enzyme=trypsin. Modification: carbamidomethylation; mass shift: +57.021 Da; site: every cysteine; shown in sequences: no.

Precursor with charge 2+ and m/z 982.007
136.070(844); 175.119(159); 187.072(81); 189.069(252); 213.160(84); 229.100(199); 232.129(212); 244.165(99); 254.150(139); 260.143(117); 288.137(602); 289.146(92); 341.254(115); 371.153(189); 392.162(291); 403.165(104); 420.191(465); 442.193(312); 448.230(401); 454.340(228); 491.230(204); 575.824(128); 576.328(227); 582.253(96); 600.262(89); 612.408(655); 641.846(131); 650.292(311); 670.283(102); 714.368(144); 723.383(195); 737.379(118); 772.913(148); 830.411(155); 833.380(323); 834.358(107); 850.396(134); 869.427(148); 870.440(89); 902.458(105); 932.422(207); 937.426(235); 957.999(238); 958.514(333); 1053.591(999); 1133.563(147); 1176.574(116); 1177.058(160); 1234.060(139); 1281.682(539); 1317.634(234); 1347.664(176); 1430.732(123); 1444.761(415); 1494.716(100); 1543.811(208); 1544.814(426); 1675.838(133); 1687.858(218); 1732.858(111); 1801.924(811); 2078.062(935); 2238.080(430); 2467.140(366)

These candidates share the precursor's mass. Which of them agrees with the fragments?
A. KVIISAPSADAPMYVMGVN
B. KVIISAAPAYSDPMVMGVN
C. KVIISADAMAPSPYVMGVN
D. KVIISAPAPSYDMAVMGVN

A fits best. Matched b and y ions: 11 for A, 9 for B, 9 for C and 8 for D.

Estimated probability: 99%
Peak identities:
| m/z | ion |
|---|---|
| 232.129 | y2 |
| 289.146 | y3 |
| 420.191 | y4 |
| 341.254 | b3 |
| 454.340 | b4 |
| 612.408 | b6 |
| 1053.591 | b11 |
| 575.824 | b12^2 |
| 1281.682 | b13 |
| 1444.761 | b14 |
| 1543.811 | b15 |
| 403.165 | y4-NH3 |
| 714.368 | b14-NH3^2 |
| 288.137 | internal VMG |
| 371.153 | internal PSAD |
| 392.162 | internal PMY |
| 442.193 | internal PSADA |
| 491.230 | internal PMYV |